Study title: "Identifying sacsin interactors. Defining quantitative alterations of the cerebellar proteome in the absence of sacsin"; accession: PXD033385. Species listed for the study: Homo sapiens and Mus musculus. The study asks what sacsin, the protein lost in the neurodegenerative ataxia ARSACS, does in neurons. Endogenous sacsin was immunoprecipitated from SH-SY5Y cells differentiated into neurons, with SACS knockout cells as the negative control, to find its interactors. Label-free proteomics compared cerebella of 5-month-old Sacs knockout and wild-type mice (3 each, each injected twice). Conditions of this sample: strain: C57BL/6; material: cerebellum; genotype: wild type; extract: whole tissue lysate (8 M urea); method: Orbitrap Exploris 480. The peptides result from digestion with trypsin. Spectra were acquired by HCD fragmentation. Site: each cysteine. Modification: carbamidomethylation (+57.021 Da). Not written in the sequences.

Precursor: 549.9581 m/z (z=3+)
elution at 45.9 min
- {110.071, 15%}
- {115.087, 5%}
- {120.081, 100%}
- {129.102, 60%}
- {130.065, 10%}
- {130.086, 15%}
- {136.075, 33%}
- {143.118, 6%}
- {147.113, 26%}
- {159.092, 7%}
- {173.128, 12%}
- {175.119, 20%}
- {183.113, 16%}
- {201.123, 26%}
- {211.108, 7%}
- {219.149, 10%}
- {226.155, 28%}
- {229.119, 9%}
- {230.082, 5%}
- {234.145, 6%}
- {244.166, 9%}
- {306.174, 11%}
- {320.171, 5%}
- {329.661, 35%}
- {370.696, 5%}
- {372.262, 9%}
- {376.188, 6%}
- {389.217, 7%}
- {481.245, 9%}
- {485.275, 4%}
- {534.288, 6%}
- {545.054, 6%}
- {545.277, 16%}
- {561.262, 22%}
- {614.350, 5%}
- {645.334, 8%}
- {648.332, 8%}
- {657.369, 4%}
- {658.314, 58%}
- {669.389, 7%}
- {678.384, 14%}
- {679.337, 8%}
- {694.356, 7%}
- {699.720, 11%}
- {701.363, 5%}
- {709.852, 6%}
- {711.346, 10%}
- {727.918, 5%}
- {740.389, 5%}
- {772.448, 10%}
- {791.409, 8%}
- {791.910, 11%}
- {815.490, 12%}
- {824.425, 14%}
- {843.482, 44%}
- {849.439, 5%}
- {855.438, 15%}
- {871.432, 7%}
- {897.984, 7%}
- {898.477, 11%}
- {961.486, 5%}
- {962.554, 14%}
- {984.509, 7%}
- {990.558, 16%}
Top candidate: FLNRVAAAFPGDVDR (confidence 0.99)
Molecular formula: C74H114N22O21; Precursor error: -0.3 ppm; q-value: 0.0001; Measured neutral mass: 1646.852 Da
Identified fragments:
imm. F: 120.081
y1: 175.119
y6++: 329.661
y3: 389.217
y5: 561.262
y6: 658.314
y13++: 694.356
b7: 772.448
a8: 815.490
b8: 843.482
a9: 962.554
b9: 990.558